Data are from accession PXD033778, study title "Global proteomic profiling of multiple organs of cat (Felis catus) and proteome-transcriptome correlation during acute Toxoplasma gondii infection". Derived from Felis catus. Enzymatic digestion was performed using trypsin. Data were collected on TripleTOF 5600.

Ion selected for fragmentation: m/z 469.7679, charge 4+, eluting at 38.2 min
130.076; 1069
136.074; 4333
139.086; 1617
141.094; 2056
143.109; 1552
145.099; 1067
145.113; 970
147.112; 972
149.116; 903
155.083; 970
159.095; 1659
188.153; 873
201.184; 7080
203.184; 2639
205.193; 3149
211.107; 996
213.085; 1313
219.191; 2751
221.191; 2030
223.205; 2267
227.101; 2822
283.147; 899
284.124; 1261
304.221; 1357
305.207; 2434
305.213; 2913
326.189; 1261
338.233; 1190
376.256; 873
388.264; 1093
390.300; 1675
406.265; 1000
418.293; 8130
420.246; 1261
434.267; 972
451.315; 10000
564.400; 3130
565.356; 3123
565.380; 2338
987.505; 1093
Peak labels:
- 136.074: imm. Y
- 284.124: int GPE
- 305.213: cleaved tag
- 390.300: a1
- 418.293: b1
- 451.315: y1
- 564.400: y2
- 565.356: b2
- 987.505: b6
Proposed peptides:
* (itraq8)-IFYDSGPEVIK(itraq8), probability 0.99
Modifications: an iTRAQ 8-plex tag on the N-terminus and an iTRAQ 8-plex tag on K11
Mass error: -9.5 ppm
Matched intensity: 40%
From protein: Platelet endothelial cell adhesion molecule (PECAM1, A0ABI7ZV61)
Order taken from the database: Y3-G6, P7-V9